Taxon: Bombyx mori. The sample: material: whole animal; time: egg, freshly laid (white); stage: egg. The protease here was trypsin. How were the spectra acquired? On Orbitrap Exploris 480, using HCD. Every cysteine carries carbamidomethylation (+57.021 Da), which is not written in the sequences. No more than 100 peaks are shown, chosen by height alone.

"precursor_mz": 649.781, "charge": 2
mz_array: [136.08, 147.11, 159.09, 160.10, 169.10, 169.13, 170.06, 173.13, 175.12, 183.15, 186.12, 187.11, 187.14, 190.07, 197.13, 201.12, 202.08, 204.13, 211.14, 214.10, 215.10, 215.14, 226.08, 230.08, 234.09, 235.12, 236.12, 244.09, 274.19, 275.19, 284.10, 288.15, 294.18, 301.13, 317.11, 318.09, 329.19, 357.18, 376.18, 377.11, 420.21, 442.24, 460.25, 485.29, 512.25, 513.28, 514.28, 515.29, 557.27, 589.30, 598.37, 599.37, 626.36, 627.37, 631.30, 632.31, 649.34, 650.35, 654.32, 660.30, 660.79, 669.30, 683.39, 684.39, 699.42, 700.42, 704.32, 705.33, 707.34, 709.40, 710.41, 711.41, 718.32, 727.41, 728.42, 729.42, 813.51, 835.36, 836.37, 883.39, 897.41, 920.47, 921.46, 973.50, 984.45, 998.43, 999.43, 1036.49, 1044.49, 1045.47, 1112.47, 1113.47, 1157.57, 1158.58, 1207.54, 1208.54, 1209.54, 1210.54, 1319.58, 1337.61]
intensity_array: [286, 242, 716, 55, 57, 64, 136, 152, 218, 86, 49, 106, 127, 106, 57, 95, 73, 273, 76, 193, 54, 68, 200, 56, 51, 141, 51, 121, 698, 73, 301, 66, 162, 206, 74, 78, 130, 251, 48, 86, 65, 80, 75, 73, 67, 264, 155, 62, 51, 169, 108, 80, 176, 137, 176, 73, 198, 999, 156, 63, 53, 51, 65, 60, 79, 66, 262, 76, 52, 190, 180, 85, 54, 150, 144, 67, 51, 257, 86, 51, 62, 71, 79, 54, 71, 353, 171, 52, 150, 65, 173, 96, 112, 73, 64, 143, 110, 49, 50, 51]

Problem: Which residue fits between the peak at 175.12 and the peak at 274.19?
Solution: The separation is 99.07, consistent with valine (V) at residue mass 99.07.

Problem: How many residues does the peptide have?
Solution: The peptide has 10 residues.

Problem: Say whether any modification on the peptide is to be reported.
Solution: None.

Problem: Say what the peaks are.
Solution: y1 +R = 175.12, y2 +V = 274.19, y4 +AD = 460.25, y5 +E = 589.30, y6 +D = 704.32, y7 +M = 835.36, y8 +Y = 998.43, y9 +N = 1112.47, b2 +WN = 301.13, y4-H2O = 442.24, b2-NH3 = 284.10, immonium Y = 136.08, immonium W = 159.09, immonium W isotope = 160.10, y2 isotope = 275.19, y6 isotope = 705.33, y7 isotope = 836.37, y8 isotope = 999.43, y9 isotope = 1113.47

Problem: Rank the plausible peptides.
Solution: WNYMDEADVR
Posterior probability: 0.99
Probable second peptide in the scan: RDGLALTLSNDVQGDDGRPAYGDGK/4 at m/z 648.32, with y1 = 147.11, y2 = 204.13, y4 = 376.18, b5 = 513.28, b6 = 626.36, y7 = 707.34, b7 = 727.41, y9 = 920.47, y12 = 1207.54